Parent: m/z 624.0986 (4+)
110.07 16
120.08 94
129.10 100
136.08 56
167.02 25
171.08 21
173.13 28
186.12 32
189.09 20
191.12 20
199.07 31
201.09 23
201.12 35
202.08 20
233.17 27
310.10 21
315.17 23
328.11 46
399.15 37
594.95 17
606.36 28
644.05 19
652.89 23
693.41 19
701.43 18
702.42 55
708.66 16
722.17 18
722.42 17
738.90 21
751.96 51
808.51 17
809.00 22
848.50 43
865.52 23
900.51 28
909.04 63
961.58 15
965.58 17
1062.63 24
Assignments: 701.43 y6, 848.50 y7, 961.58 y8, 1062.63 y9, 652.89 y11(2+), 702.42 y12(2+), 751.96 y13(2+), 808.51 y14(2+), 865.52 y15(2+), 909.04 y16(2+), 606.36 y16(3+), 965.58 y17(2+), 644.05 y17(3+), 693.41 y12-H2O(2+), 199.07 b2-H2O, 328.11 b3-H2O, 399.15 b4-H2O, 189.09 a2, 173.13 internal LS-CO, 201.09 internal EA, 201.12 internal LS, 202.08 internal SN, 315.17 internal LSN, 120.08 immonium F, 809.00 y14(2+) iso1
Suggested sequence: ESEAFLSNLVVNKTIFAKVDRL
Estimated probability: 0.99
Modified residues: none
Molecular formula: C113H185N29O34
Intensity explained: 65%
Cleavages seen: 11 of 21
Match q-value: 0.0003
Source protein: 26S proteasome non-ATPase regulatory subunit 12 (PSMD12, O00232)
Protein positions: 388-409
Measured neutral mass: 2492.365 Da

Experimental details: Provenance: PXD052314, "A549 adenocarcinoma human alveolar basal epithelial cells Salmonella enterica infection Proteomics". Organisms in this study: Escherichia coli and Homo sapiens. The sample: strain: A549; material: cells. No digest: the peptides were measured without adding a protease. The peptide ions were fragmented by HCD; the mass spectrometer was Orbitrap Exploris 480.